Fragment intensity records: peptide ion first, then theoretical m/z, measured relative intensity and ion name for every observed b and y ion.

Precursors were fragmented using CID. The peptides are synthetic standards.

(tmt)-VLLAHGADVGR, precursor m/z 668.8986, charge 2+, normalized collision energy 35
232.140;2.00(y2) 329.239;27.00(b1)
331.209;85.01(y3) 356.180;1.00(y7^2+)
382.255;4.00(b5^2+) 410.766;5.00(b6^2+)
442.323;34.01(b2) 446.236;8.00(y4)
503.798;34.01(b8^2+) 504.783;4.00(y10^2+)
517.273;2.00(y5) 553.332;9.00(b9^2+)
555.407;37.01(b3) 574.294;21.00(y6)
581.843;12.00(b10^2+) 626.444;49.00(b4)
711.353;33.01(y7) 763.503;18.01(b5)
782.390;39.99(y8) 820.524;6.00(b6)
891.561;8.00(b7) 895.474;30.00(y9)
1006.588;100.00(b8) 1008.559;52.98(y10)
1105.657;3.00(b9) 1162.678;7.00(b10)

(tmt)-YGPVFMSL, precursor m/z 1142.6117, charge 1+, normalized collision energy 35
393.234;14.00(b1) 450.255;14.00(b2)
497.243;2.00(y4) 547.308;4.00(b3)
646.376;43.99(b4) 693.364;5.00(y6)
750.385;11.00(y7) 793.445;91.02(b5)
924.485;98.00(b6) 1011.517;100.00(b7)

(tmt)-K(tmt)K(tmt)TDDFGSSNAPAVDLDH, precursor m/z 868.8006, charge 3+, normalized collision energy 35
271.104;3.00(y2) 384.188;5.00(y3)
499.215;7.00(y4) 523.370;1.00(b3^2+)
580.884;46.00(b4^2+) 587.428;3.00(b1)
598.283;5.00(y5) 638.397;66.99(b5^2+)
669.320;16.00(y6) 711.932;6.00(b6^2+)
740.442;7.00(b7^2+) 766.373;15.00(y7)
780.334;1.00(y15^2+) 783.958;4.00(b8^2+)
827.474;5.00(b9^2+) 837.410;15.00(y8)
884.496;13.00(b10^2+) 920.014;58.98(b11^2+)
951.453;2.00(y9) 968.541;4.00(b12^2+)
1004.059;13.00(b13^2+) 1038.485;2.00(y10)
1045.734;2.00(b3) 1053.594;28.00(b14^2+)
1111.107;70.02(b15^2+) 1125.517;1.00(y11)
1160.761;4.00(b4) 1167.649;23.00(b16^2+)
1182.539;2.00(y12) 1225.162;100.00(b17^2+)
1275.788;5.00(b5) 1329.607;9.00(y13)
1444.634;6.00(y14)